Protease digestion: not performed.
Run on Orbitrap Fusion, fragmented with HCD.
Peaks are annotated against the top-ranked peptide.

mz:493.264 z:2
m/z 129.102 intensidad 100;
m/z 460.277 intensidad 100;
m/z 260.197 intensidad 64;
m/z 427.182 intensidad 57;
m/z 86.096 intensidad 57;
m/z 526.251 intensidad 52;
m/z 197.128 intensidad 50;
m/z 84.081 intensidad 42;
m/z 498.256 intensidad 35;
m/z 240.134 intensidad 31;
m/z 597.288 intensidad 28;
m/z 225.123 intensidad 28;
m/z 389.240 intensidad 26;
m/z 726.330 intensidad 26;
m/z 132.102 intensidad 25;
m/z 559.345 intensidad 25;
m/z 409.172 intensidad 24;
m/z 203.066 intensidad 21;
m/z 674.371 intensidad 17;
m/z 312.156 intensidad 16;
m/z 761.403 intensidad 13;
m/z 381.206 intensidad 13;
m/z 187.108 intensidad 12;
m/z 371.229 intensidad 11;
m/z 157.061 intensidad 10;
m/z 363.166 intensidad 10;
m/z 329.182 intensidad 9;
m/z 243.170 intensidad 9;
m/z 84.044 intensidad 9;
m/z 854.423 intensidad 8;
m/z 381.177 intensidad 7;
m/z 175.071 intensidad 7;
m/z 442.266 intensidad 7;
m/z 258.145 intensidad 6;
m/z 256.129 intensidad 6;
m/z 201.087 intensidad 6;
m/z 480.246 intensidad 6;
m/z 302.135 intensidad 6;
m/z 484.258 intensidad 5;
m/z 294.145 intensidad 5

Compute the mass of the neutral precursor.
Using (m/z − 1.00728) × 2, the mass is 984.513 Da.

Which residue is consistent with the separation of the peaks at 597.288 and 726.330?
A gap of 129.042 fits glutamate (E), residue mass 129.043.

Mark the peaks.
132.102 y1, 260.197 y2, 389.240 y3, 460.277 y4, 559.345 y5, 674.371 y6, 761.403 y7, 381.206 y7 2+, 225.123 b2, 312.156 b3, 427.182 b4, 526.251 b5, 597.288 b6, 726.330 b7, 854.423 b8, 243.170 y2-NH3, 371.229 y3-H2O, 442.266 y4-H2O, 294.145 b3-H2O, 409.172 b4-H2O, 84.044 a1, 197.128 a2, 498.256 a5, 484.258 precursor-H2O 2+, 175.071 internal SD-CO, 201.087 internal AE, 203.066 internal SD, 240.134 internal EK-H2O, 258.145 internal EK, 302.135 internal SDV, 329.182 internal AEK, 84.081 imm K-NH3, 86.096 imm L/I

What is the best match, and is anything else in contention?
(pyro)-QLSDVAEKL (very strong)

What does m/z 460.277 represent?
m/z: 460.277 | Ion: y4 | Description: the last 4 residues (AEKL), charge 1+